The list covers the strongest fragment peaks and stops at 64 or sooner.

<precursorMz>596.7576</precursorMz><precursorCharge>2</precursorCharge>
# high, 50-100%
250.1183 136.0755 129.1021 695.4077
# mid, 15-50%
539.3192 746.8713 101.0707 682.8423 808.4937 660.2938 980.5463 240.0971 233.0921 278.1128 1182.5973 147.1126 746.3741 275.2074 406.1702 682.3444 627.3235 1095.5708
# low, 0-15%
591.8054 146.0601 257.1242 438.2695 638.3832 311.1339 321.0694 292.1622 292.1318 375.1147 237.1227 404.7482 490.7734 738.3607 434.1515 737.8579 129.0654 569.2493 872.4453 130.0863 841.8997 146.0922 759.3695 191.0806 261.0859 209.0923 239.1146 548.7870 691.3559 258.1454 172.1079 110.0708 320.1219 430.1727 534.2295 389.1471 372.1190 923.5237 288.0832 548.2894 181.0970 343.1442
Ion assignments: {"660.2938": "y6", "759.3695": "y7 +V", "872.4453": "y8 +I", "321.0694": "b2 +C[Carbamidomethyl]C[Carbamidomethyl]", "434.1515": "b3 +I"}
Best candidate: C[Carbamidomethyl]C[Carbamidomethyl]IVPGDESR
Probability correct: 90%
Not ruled out: nothing close
PTMs: carbamidomethylation on C1 and carbamidomethylation on C2; Molecular formula: C46H77N15O18S2; Precursor error: -0.5 ppm; Intensity explained: 6%; Bonds covered: 3 of 9; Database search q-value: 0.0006; Stretches of unproven order: P5-R10
Likely co-fragmented peptide: NYQQASDGDLGVTYKK/3 at m/z 596.29, with y1 147.1126, y2 275.2074, b2 278.1128, b3 406.1702, y3 438.2695, b4 534.2295, y4 539.3192, y5 638.3832, y6 695.4077, y7 808.4937, y8 923.5237, y9 980.5463, y10 1095.5708, y11 1182.5973

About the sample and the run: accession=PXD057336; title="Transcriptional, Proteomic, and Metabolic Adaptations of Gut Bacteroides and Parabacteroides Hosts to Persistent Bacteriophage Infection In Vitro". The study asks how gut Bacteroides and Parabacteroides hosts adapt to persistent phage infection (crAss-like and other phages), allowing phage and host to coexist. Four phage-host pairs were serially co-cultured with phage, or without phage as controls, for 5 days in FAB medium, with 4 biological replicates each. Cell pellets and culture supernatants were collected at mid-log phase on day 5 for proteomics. Digestion of the proteins employed trypsin. The measurements used Orbitrap Exploris 480 as the mass spectrometer and HCD for fragmentation.